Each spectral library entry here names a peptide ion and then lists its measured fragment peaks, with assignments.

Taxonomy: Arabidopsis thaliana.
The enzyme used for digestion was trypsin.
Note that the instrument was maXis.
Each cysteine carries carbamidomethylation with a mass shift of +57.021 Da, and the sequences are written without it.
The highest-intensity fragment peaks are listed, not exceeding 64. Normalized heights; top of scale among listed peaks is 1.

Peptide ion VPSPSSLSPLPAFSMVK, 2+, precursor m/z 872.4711
mass=268.164, height=0.21 / mass=272.123, height=0.22 <int(SPS)> / mass=284.160, height=0.28 <b3>
mass=286.125, height=0.25 / mass=286.175, height=0.21 / mass=326.172, height=0.15
mass=367.232, height=0.34 / mass=426.243, height=0.18 / mass=439.168, height=0.15
mass=464.205, height=0.19 / mass=483.287, height=0.16 / mass=500.282, height=0.28
mass=506.293, height=0.42 / mass=529.223, height=0.32 / mass=532.314, height=0.15
mass=544.280, height=0.15 / mass=553.292, height=0.17 / mass=581.283, height=0.27
mass=604.316, height=0.32 / mass=611.321, height=0.19 <y5> / mass=620.371, height=0.16
mass=641.305, height=0.30 / mass=650.349, height=0.21 <b7-H2O> / mass=655.342, height=0.27
mass=668.363, height=0.49 <b7> / mass=672.309, height=0.18 / mass=674.361, height=0.18
mass=682.368, height=0.20 <y6> / mass=719.372, height=0.38 / mass=730.895, height=0.73 <y14++>
mass=732.351, height=0.19 / mass=732.370, height=0.15 / mass=737.383, height=0.26 <b8-H2O>
mass=743.381, height=0.17 / mass=755.386, height=0.25 <b8> / mass=774.403, height=0.22 <y15++>
mass=779.413, height=0.34 <y7> / mass=781.387, height=0.16 / mass=783.262, height=0.15
mass=820.373, height=0.30 / mass=822.954, height=0.15 / mass=843.434, height=0.16
mass=861.443, height=0.16 / mass=865.909, height=0.15 / mass=870.412, height=0.41
mass=875.465, height=0.46 <y8-NH3> / mass=876.503, height=0.15 / mass=921.418, height=0.28
mass=944.488, height=0.18 / mass=954.330, height=0.15 / mass=954.380, height=0.17
mass=958.527, height=0.16 / mass=965.523, height=0.31 <b10> / mass=989.549, height=1.00 <y9>
mass=1067.463, height=0.26 / mass=1067.474, height=0.18 / mass=1076.588, height=0.72 <y10>
mass=1112.529, height=0.36 / mass=1204.638, height=0.18 / mass=1362.640, height=0.55
mass=1363.733, height=0.20 <y13> / mass=1460.783, height=0.19 <y14> / mass=1547.825, height=0.15 <y15>
mass=1548.783, height=0.24
Confidence: high

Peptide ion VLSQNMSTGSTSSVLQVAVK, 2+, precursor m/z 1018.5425
mass=317.219, height=0.46 <y3> / mass=373.144, height=0.06 / mass=416.290, height=0.16 <y4>
mass=428.255, height=0.11 <b4> / mass=445.243, height=0.06 / mass=461.179, height=0.06 <int(SQNM)>
mass=487.251, height=0.11 / mass=525.270, height=0.09 <b5-NH3> / mass=544.345, height=0.16 <y5>
mass=557.197, height=0.07 / mass=645.361, height=0.08 / mass=646.326, height=0.06
mass=673.331, height=0.28 <b6> / mass=697.358, height=0.07 / mass=741.377, height=0.07
mass=747.335, height=0.09 / mass=756.502, height=0.08 <y7> / mass=773.474, height=0.07
mass=826.392, height=0.07 / mass=837.423, height=0.08 / mass=842.904, height=0.07
mass=843.532, height=0.10 <y8> / mass=852.429, height=0.07 / mass=861.408, height=0.13 <b8>
mass=868.397, height=0.07 / mass=869.450, height=0.08 / mass=873.404, height=0.06
mass=887.389, height=0.08 / mass=891.393, height=0.06 / mass=906.484, height=0.07
mass=912.460, height=0.21 <y18++> / mass=936.449, height=0.06 / mass=961.400, height=0.07
mass=971.470, height=0.08 / mass=980.935, height=0.08 / mass=984.428, height=0.07
mass=985.488, height=0.10 / mass=999.433, height=0.06 / mass=999.522, height=0.23
mass=1007.470, height=0.08 / mass=1010.024, height=0.47 <p-NH3++> / mass=1010.444, height=0.07
mass=1011.492, height=0.12 / mass=1011.959, height=0.08 / mass=1015.456, height=1.00
mass=1015.535, height=0.19 / mass=1016.110, height=0.14 / mass=1016.532, height=0.19
mass=1021.498, height=0.77 / mass=1021.526, height=0.24 / mass=1022.973, height=0.08
mass=1031.607, height=0.10 <y10> / mass=1175.651, height=0.19 <y12> / mass=1187.506, height=0.06
mass=1193.596, height=0.09 / mass=1276.707, height=0.12 <y13> / mass=1337.683, height=0.08
mass=1338.568, height=0.07 / mass=1357.700, height=0.08 / mass=1361.646, height=0.07 <b14-H2O>
mass=1363.735, height=0.39 <y14> / mass=1381.637, height=0.07 / mass=1407.597, height=0.10
mass=1719.854, height=0.12 <b17>
Confidence: high